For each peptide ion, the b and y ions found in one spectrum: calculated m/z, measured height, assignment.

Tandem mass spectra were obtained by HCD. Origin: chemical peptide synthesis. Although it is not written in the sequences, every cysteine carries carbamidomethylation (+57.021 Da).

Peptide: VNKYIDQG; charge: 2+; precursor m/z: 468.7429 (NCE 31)
204.098 <51> "y2",
214.119 <52> "b2",
319.125 <37> "y3",
342.214 <42> "b3",
367.198 <25> "b6^2",
505.277 <75> "b4",
595.272 <19> "y5",
618.361 <32> "b5",
723.367 <55> "y6",
733.388 <52> "b6",
837.410 <100> "y7"

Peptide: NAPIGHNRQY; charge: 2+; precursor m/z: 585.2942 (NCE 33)
186.087 <11> "b2",
283.140 <16> "b3",
359.175 <6> "y5^2",
387.686 <13> "y6^2",
444.228 <8> "y7^2",
492.754 <100> "y8^2",
494.757 <4> "b9^2",
528.273 <13> "y9^2",
580.284 <15> "y4",
717.343 <14> "y5",
774.364 <60> "y6",
887.448 <19> "y7",
984.501 <50> "y8"

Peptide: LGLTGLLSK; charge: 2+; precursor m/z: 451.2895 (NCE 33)
147.113 <10> "y1",
171.113 <18> "b2",
234.145 <19> "y2",
284.197 <7> "b3",
347.229 <17> "y3",
366.237 <2> "y7^2",
385.245 <6> "b4",
442.266 <10> "b5",
460.313 <4> "y4",
517.334 <29> "y5",
555.350 <5> "b6",
618.382 <61> "y6",
731.466 <30> "y7",
788.488 <100> "y8"

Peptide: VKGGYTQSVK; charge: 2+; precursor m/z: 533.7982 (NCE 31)
147.113 <7> "y1",
228.171 <15> "b2",
246.181 <2> "y2",
333.213 <3> "y3",
420.217 <2> "y8^2",
461.272 <2> "y4",
484.264 <56> "y9^2",
562.320 <3> "y5",
725.383 <3> "y6",
734.383 <1> "b7",
782.404 <5> "y7",
821.415 <4> "b8",
839.426 <100> "y8",
920.484 <2> "b9",
967.521 <3> "y9"